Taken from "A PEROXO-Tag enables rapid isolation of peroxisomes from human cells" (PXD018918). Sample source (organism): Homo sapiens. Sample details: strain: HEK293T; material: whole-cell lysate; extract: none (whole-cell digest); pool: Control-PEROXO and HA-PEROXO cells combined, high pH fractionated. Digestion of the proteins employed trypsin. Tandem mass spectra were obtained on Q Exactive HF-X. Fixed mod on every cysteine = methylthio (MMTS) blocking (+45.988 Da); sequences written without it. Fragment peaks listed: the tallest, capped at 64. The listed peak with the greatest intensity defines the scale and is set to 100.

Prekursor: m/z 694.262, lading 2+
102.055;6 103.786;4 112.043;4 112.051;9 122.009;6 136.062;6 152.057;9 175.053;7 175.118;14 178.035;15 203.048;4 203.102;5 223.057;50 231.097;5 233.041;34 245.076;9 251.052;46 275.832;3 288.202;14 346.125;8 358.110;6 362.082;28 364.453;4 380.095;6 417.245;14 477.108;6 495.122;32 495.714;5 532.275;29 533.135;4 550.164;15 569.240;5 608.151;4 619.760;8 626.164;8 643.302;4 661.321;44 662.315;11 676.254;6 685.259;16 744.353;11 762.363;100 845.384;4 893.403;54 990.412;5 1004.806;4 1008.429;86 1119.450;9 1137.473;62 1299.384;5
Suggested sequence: CTEDMTEDELR (firm, 99%)
From protein: TAR DNA-binding protein 43 (TARDBP, Q13148)
Residues: 198-208
Organism: Homo sapiens
Order not fixed by the main ion series: none
Fragment assignments:
* 102.055 = immonium E
* 122.009 = a1
* 175.118 = y1
* 203.102 = TE-28 internal
* 223.057 = a2
* 231.097 = TE internal
* 233.041 = b2-18
* 245.076 = ED internal
* 251.052 = b2
* 288.202 = y2
* 346.125 = TED internal
* 362.082 = b3-18
* 380.095 = b3
* 417.245 = y3
* 477.108 = b4-18
* 495.122 = b4
* 495.714 = y8-18(2+)
* 532.275 = y4
* 569.240 = y9(2+)
* 608.151 = b5-18
* 619.760 = y10(2+)
* 626.164 = b5
* 643.302 = y5-18
* 661.321 = y5
* 685.259 = p-18(2+)
* 744.353 = y6-18
* 762.363 = y6
* 893.403 = y7
* 990.412 = y8-18
* 1008.429 = y8
* 1137.473 = y9